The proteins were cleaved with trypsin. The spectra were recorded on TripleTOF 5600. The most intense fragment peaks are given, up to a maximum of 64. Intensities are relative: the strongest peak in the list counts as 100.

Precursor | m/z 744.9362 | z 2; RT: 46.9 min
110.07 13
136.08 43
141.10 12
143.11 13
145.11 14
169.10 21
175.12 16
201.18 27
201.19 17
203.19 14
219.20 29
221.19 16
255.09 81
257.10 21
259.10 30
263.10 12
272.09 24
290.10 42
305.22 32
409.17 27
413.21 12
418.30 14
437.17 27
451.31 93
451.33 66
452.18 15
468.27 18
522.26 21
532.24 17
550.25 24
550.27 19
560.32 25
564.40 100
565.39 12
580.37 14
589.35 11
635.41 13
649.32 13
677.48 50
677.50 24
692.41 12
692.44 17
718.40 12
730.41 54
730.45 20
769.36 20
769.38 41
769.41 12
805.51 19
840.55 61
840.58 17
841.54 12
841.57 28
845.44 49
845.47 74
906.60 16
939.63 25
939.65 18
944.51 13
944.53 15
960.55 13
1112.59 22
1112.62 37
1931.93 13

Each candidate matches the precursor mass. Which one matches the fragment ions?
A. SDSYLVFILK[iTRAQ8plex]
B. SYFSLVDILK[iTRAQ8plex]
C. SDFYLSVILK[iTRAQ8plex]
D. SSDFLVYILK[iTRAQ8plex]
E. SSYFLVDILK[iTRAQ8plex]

D (SSDFLVYILK[iTRAQ8plex]). The number of matched b and y ions is 4 for A, 3 for B, 3 for C, 9 for D and 3 for E.

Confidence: confident, 99%
Interpreted peaks:
Imm-Y 136.08
b3-H2O 272.09
b3 290.10
a4 409.17
b4 437.17
y1 451.31
a5 522.26
b5-H2O 532.24
b5 550.25
y2 564.40
b6 649.32
y3 677.48
y9-H2O++ 692.41
y4 840.55
y5 939.63